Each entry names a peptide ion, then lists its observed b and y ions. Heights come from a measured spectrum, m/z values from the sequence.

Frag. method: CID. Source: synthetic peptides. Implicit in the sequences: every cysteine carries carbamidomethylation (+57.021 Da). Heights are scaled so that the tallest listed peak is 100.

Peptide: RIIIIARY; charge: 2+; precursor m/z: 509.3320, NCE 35
182.081; 26.0 "y1"
248.684; 6.0 "b4++"
270.192; 4.0 "b2"
338.182; 4.0 "y2"
340.745; 5.0 "b6++"
383.277; 10.0 "b3"
409.219; 14.0 "y3"
418.795; 100.0 "b7++"
431.281; 2.0 "y7++"
496.361; 32.0 "b4"
522.303; 10.0 "y4"
609.445; 62.0 "b5"
635.388; 20.0 "y5"
680.482; 48.0 "b6"
748.472; 45.0 "y6"
836.583; 16.0 "b7"
861.556; 59.0 "y7"

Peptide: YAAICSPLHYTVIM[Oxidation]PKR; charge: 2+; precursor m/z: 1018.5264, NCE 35
400.267; 25.0 "y3"
419.229; 10.0 "b4"
547.302; 20.0 "y4"
579.260; 10.0 "b5"
588.779; 5.0 "b10++"
660.386; 30.0 "y5"
666.292; 5.0 "b6"
685.884; 30.0 "y11++"
729.400; 15.0 "y12++"
759.455; 25.0 "y6"
763.344; 10.0 "b7"
809.416; 30.0 "y13++"
818.897; 10.0 "b14++"
860.502; 50.0 "y7"
865.958; 75.0 "y14++"
867.423; 15.0 "b15++"
876.428; 25.0 "b8"
901.476; 65.0 "y15++"
931.471; 20.0 "b16++"
936.995; 25.0 "y16++"
1023.566; 10.0 "y8"
1160.625; 55.0 "y9"
1176.551; 45.0 "b10"
1273.708; 10.0 "y10"
1277.598; 20.0 "b11"
1370.761; 100.0 "y11"
1376.667; 40.0 "b12"
1457.793; 45.0 "y12"
1489.751; 60.0 "b13"
1617.824; 45.0 "y13"
1636.786; 35.0 "b14"
1861.934; 50.0 "b16"

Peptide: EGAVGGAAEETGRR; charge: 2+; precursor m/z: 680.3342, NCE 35
258.108; 3.2 "b3"
409.709; 2.1 "y7++"
445.228; 2.1 "y8++"
471.220; 2.1 "b6"
473.739; 6.3 "y9++"
489.289; 12.6 "y4"
502.249; 9.5 "y10++"
551.784; 10.5 "y11++"
587.302; 7.4 "y12++"
613.294; 1.1 "b8"
615.813; 100.0 "y13++"
618.332; 9.5 "y5"
742.337; 3.2 "b9"
747.374; 1.1 "y6"
818.411; 2.1 "y7"
871.379; 3.2 "b10"
889.449; 1.1 "y8"
946.470; 2.1 "y9"
1003.492; 5.3 "y10"
1185.549; 11.6 "b13"

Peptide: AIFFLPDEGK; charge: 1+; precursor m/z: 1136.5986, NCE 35
332.197; 2.0 "b3"
333.177; 7.0 "y3"
448.204; 3.0 "y4"
479.265; 12.0 "b4"
545.257; 100.0 "y5"
592.349; 8.0 "b5"
658.341; 11.0 "y6"
805.409; 14.0 "y7"
933.472; 3.0 "b8"
952.477; 5.0 "y8"
990.493; 2.0 "b9"

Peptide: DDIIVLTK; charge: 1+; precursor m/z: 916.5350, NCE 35
344.145; 29.0 "b3"
361.245; 36.0 "y3"
457.229; 57.0 "b4"
460.313; 42.0 "y4"
556.298; 100.0 "b5"
573.397; 18.0 "y5"
669.382; 58.0 "b6"
686.481; 74.0 "y6"
770.429; 41.0 "b7"
801.508; 47.0 "y7"

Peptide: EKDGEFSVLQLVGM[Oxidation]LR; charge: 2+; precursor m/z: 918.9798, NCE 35
373.172; 4.8 "b3"
435.238; 4.8 "y3"
492.260; 38.1 "y4"
559.236; 9.5 "b5"
591.328; 23.8 "y5"
623.819; 4.8 "b11++"
639.866; 9.5 "y11++"
701.864; 4.8 "b13++"
704.412; 28.6 "y6"
706.304; 9.5 "b6"
775.382; 76.2 "b14++"
790.411; 9.5 "y14++"
832.471; 33.3 "y7"
854.459; 19.0 "y15++"
892.405; 100.0 "b8"
945.555; 47.6 "y8"
1005.489; 14.3 "b9"
1044.623; 14.3 "y9"
1131.655; 28.6 "y10"
1133.547; 19.0 "b10"
1246.631; 9.5 "b11"
1278.724; 23.8 "y11"
1345.700; 19.0 "b12"
1464.788; 14.3 "y13"
1579.815; 9.5 "y14"

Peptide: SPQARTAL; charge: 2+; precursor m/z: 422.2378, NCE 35
132.102; 12.0 "y1"
185.092; 19.0 "b2"
203.139; 8.0 "y2"
270.648; 2.0 "b5++"
304.187; 5.0 "y3"
313.151; 12.0 "b3"
321.172; 85.0 "b6++"
330.195; 54.0 "y6++"
356.690; 81.0 "b7++"
378.722; 100.0 "y7++"
384.188; 12.0 "b4"
460.288; 21.0 "y4"
531.325; 69.0 "y5"
540.289; 17.0 "b5"
641.337; 13.0 "b6"
659.383; 61.0 "y6"
712.374; 36.0 "b7"
756.436; 2.0 "y7"

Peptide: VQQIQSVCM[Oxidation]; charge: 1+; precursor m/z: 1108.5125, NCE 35
326.084; 11.0 "y2"
356.193; 9.0 "b3"
425.152; 7.0 "y3"
469.277; 14.0 "b4"
512.184; 15.0 "y4"
597.336; 28.0 "b5"
640.243; 42.0 "y5"
684.367; 29.0 "b6"
753.327; 25.0 "y6"
783.436; 100.0 "b7"
881.386; 25.0 "y7"
943.467; 28.0 "b8"
1009.444; 2.0 "y8"

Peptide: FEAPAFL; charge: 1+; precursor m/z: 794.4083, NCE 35
279.170; 12.0 "y2"
348.155; 3.0 "b3"
445.208; 2.0 "b4"
447.260; 100.0 "y4"
516.245; 17.0 "b5"
518.297; 37.0 "y5"
663.314; 99.0 "b6"

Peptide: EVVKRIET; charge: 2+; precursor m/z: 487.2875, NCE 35
229.118; 22.0 "b2"
249.108; 5.0 "y2"
323.698; 8.0 "y5++"
328.187; 4.0 "b3"
362.192; 5.0 "y3"
363.237; 7.0 "b6++"
373.232; 73.0 "y6++"
422.766; 41.0 "y7++"
427.758; 100.0 "b7++"
456.282; 37.0 "b4"
518.293; 42.0 "y4"
612.383; 7.0 "b5"
646.388; 52.0 "y5"
725.467; 8.0 "b6"
745.457; 58.0 "y6"
844.525; 2.0 "y7"
854.509; 2.0 "b7"